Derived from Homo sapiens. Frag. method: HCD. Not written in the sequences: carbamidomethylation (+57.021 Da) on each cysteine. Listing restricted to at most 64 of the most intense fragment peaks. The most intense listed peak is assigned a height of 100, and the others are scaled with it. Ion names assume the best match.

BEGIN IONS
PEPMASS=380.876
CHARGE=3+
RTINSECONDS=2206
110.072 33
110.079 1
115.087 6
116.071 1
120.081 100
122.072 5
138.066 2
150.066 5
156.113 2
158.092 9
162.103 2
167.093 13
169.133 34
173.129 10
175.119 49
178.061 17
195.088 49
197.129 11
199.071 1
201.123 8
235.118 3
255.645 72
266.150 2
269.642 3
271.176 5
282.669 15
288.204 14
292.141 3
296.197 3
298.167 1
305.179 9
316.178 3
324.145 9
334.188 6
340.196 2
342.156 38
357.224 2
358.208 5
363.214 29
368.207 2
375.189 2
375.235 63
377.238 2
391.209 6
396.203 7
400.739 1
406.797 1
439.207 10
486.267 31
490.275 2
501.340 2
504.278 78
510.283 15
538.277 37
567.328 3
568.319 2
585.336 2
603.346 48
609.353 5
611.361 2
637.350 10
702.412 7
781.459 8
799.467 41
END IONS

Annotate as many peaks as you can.
175.12 = y1+ | 288.20 = y2+ | 375.24 = y3+ | 504.28 = y4+ | 603.35 = y5+ | 702.41 = y6+ | 799.47 = y7+ | 342.16 = b3+ | 439.21 = b4+ | 538.28 = b5+ | 269.64 = b5++ | 637.35 = b6+ | 158.09 = y1-NH3+ | 271.18 = y2-NH3+ | 357.22 = y3-H2O+ | 358.21 = y3-NH3+ | 486.27 = y4-H2O+ | 585.34 = y5-H2O+ | 781.46 = y7-H2O+ | 324.15 = b3-H2O+ | 510.28 = a5+ | 609.35 = a6+ | 167.09 = int. GH-CO | 169.13 = int. PV-CO | 173.13 = int. SL-CO | 195.09 = int. GH | 197.13 = int. PV | 201.12 = int. SL | 235.12 = int. HP | 292.14 = int. GHP | 296.20 = int. PVV | 334.19 = int. HPV | 391.21 = int. GHPV | 110.07 = imm(H) | 120.08 = imm(F)

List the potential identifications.
FGHPVVESLR (confident)